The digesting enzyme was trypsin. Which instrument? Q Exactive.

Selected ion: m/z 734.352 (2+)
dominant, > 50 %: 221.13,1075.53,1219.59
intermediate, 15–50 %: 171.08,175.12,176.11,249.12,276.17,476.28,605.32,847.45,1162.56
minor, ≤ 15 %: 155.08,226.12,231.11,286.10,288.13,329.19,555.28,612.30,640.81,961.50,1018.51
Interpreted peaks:
mz,ion
175.12,y1
221.13,a2
231.11,b2-18
249.12,b2
276.17,y2
288.13,b3-18
476.28,y4
605.32,y5
847.45,y7
961.50,y8
1018.51,y9
1075.53,y10
1162.56,y11
1219.59,y12
Top candidate: FTGSGGNLEETVTR
How sure: 90%
Competing matches: none
Mods: none
Backbone bonds with an ion: 10 of 13
Measured neutral mass: 1466.689 Da